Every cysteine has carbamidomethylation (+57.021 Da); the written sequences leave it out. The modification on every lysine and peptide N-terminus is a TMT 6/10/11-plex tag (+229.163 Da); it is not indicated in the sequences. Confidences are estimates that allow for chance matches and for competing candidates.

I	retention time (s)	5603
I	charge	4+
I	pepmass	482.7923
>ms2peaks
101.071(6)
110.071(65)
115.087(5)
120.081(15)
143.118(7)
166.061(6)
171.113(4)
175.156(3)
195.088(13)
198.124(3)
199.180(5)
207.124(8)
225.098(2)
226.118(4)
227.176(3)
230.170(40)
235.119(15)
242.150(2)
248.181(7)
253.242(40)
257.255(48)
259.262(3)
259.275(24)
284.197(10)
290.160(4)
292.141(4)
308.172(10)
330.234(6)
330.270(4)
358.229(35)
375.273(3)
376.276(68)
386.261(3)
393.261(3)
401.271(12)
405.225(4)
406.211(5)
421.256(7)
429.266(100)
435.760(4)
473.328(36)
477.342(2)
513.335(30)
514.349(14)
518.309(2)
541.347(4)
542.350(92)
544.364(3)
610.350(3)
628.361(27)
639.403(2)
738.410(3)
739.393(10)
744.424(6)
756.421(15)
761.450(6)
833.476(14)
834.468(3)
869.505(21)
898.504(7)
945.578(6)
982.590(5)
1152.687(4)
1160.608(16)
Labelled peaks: 101.071 (imm(Q)), 110.071 (imm(H)), 143.118 (internal GL-28), 171.113 (internal GL), 195.088 (internal HG), 199.180 (internal LI-28), 207.124 (internal PH-28), 227.176 (internal LI), 230.170 (cleaved tag), 235.119 (internal PH), 242.150 (internal LQ), 284.197 (internal GLI), 292.141 (internal PHG), 308.172 (internal HGL), 330.234 (a1), 358.229 (b1), 376.276 (y1), 401.271 (a2), 405.225 (internal LPHG), 421.256 (internal HGLI), 429.266 (b2), 513.335 (y2), 518.309 (internal PHGLI), 542.350 (b3), 610.350 (y3-18), 628.361 (y3), 639.403 (b4), 738.410 (y4-18), 739.393 (y4-17), 756.421 (y4), 833.476 (b6), 869.505 (y5), 982.590 (y6), 1152.687 (y8)
Peptide candidates: {"QALPHGLILQDHK": "99%"}
Mods: only the fixed ones | Formula: C82[13C]8H148N22[15N]2O22 | Calculated monoisotopic mass: 1927.1409 Da | Matched intensity: 69% | Bond coverage: 12 of 12 | Source protein: Protein kinase domain-containing protein (MGAL_10B041998, A0A8B6DPF9) | Organism: Mytilus galloprovincialis | Precursor neutral mass: 1927.140 Da | Order not fixed by the main ion series: none
Likely interfering peptide: REVFHFDPQAPK [z=4] - 473.328 (y2), 544.364 (y3), 761.450 (b4), 898.504 (b5), 1160.608 (b7)

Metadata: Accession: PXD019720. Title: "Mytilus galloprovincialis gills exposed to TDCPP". Taxonomy: Mytilus galloprovincialis. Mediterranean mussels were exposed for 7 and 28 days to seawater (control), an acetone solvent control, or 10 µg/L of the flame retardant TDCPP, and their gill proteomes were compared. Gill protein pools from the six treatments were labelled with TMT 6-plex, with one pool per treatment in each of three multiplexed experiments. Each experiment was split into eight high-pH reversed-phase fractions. Sample details: run type: fraction series; material: gills; mixed conditions: control, solvent control (acetone) and TDCPP 10 µg/L at 7 and 28 days; extract: high pH reversed-phase peptide fraction; fraction: fraction 6. The proteins underwent trypsin digestion. Data acquired on LTQ Orbitrap Elite.